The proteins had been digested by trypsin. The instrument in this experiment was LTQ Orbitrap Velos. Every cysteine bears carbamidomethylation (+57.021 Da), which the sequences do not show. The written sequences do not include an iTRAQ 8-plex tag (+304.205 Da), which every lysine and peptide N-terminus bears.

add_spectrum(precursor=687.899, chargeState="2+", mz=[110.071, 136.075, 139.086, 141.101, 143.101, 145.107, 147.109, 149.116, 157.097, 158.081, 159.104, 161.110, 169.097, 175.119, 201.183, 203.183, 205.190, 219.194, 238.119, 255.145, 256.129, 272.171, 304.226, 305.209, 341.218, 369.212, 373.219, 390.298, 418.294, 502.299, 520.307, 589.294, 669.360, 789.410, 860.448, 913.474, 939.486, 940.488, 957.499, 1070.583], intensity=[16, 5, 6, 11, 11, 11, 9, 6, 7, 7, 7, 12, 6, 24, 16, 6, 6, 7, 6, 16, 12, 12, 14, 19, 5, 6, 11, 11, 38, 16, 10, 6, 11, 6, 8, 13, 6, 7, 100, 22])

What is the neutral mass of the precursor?
1373.783 Da, the result of (m/z minus 1.00728) times 2.

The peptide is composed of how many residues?
Residue count: 10.

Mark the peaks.
175.119 y1+ +R
272.171 y2+ +P
373.219 y3+ +T
589.294 y5+ +SE
789.410 y7+ +SL
860.448 y8+ +A
957.499 y9+ +P
418.294 b1+ +I
255.145 y2-NH3+
939.486 y9-H2O+
390.298 a1+
141.101 int. PA-CO
169.097 int. PA
238.119 int. PAS-H2O
256.129 int. PAS
369.212 int. PASL
940.488 y9-H2O+ isotope

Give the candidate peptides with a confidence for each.
IPASLSETPR [99%]

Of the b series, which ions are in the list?
b1.

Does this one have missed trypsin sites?
Count: 0.